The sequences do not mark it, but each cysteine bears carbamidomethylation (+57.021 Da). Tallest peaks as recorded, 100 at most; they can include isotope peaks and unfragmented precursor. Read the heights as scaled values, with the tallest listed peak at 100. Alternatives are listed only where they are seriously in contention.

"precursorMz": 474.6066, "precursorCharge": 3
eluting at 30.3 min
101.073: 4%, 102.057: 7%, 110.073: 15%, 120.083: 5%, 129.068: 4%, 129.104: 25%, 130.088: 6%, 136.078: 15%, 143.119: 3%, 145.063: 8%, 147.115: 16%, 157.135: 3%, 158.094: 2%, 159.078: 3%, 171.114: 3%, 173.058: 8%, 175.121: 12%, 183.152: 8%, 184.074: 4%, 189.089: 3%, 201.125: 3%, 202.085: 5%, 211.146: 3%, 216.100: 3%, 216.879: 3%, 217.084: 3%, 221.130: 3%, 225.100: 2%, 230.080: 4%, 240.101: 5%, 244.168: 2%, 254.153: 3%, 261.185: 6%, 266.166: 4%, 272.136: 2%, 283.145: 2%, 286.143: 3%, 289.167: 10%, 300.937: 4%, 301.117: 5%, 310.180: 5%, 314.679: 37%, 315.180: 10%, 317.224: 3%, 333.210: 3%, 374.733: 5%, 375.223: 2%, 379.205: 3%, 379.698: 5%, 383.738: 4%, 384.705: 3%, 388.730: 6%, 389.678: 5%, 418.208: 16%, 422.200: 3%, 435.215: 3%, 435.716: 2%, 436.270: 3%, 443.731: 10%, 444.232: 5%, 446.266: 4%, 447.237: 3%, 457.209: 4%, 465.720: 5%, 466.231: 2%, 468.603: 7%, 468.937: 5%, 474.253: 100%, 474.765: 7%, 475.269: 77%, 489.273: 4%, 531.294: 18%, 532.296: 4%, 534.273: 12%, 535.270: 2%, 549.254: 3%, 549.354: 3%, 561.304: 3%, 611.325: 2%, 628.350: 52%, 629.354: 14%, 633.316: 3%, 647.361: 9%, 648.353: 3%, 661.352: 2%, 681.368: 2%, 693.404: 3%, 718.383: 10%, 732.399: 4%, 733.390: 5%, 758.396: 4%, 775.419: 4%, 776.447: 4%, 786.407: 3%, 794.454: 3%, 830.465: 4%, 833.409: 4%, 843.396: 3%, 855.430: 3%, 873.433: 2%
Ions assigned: 175.121 -> y(1) +R | 289.167 -> y(2) +N | 418.208 -> y(3) +E | 531.294 -> y(4) +I | 628.350 -> y(5) +P | 314.679 -> y(5)^2 | 786.407 -> y(7) +GT | 873.433 -> y(8) +S | 266.166 -> b(2) +HK | 436.270 -> b(4) +VA | 549.354 -> b(5) +L | 693.404 -> b(7) +SG | 794.454 -> b(8) +T | 446.266 -> b(9)^2 +P | 158.094 -> y(1)-17 | 272.136 -> y(2)-17 | 611.325 -> y(5)-17 | 384.705 -> y(7)-18^2 | 855.430 -> y(8)-18 | 310.180 -> b(6)-17^2 | 776.447 -> b(8)-18 | 388.730 -> b(8)-18^2 | 468.603 -> precursor-18^3 | 102.057 -> imm(E) | 110.073 -> imm(H) | 315.180 -> y(5)^2 isotope | 468.937 -> precursor-18^3 isotope | 532.296 -> y(4) isotope | 629.354 -> y(5) isotope
Candidates:
* HKVALSGTPIENR - 98%
Modified residues: none; Formula: C61H104N20O19; Monoisotopic mass: 1420.7787 Da; Share of listed intensity explained: 34%; Neutral mass: 1420.798 Da

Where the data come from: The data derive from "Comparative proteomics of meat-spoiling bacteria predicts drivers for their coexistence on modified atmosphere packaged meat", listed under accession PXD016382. Sample conditions: material: bacterial cells; medium: meat simulation medium; time: exponential growth phase. Protease for the digest: trypsin. The mass spectrometer used was Q Exactive HF-X, with HCD as the fragmentation method.